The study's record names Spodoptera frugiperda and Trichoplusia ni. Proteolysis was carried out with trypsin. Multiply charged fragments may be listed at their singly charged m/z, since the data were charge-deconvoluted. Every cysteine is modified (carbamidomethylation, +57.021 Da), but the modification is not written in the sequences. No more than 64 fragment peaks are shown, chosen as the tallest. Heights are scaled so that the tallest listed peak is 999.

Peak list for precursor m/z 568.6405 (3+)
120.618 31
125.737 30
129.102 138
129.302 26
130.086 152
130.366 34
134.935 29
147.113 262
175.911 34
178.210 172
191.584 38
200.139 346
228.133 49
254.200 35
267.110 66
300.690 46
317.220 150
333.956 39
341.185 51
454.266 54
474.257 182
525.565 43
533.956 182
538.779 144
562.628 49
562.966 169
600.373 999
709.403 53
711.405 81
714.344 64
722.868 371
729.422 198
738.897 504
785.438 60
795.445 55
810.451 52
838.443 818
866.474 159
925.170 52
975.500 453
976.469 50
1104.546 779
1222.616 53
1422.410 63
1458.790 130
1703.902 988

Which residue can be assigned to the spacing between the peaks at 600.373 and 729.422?
The difference is 129.049, which corresponds to glutamate (E), residue mass 129.043.

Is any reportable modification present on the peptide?
No, nothing to report.

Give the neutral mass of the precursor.
1702.900 Da, which is the difference m/z − 1.00728 multiplied by 3.

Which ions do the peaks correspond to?
147.113 = y1 | 317.220 = y3 | 600.373 = y6 | 300.690 = y6^2 | 729.422 = y7 | 866.474 = y8 | 738.897 = y13^2 | 795.445 = y14^2 | 228.133 = b2 | 709.403 = b6 | 838.443 = b7 | 975.500 = b8 | 1104.546 = b9 | 722.868 = b13^2 | 129.102 = y1-H2O | 130.086 = y1-NH3 | 711.405 = y7-H2O | 1458.790 = y13-H2O | 714.344 = b13-NH3^2 | 200.139 = a2 | 810.451 = a7 | 562.966 = parent-NH3^3 | 1703.902 = parent | 267.110 = internal-EH | 341.185 = internal-PSVG | 454.266 = internal-PSVGI

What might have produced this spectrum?
NIERPVEHEPSVGIK (99%)